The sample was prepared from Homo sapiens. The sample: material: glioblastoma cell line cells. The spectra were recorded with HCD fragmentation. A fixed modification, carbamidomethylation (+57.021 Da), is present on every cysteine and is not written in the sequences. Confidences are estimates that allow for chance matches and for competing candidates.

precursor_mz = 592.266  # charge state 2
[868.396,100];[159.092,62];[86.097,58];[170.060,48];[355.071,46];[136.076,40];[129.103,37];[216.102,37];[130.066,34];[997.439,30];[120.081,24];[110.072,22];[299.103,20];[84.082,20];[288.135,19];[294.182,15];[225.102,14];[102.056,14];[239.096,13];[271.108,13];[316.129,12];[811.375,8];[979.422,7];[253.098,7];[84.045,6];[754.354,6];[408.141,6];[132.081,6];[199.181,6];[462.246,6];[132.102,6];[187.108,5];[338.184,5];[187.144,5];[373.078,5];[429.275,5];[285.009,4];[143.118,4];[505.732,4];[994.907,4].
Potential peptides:
1. WEGGYERTW [0.99]
Theoretical neutral mass: 1182.5094 Da | Cleavages seen: 6 of 8 | Residues whose order the peaks leave open: Y5-E6, R7-T8
Identified fragments:
- imm(E-H2O), 84.045
- imm(E), 102.056
- imm(Y), 136.076
- imm(W), 159.092
- a2, 288.135
- b2, 316.129
- y3, 462.246
- y5, 754.354
- y6, 811.375
- y7, 868.396
- b8, 979.422
- y8, 997.439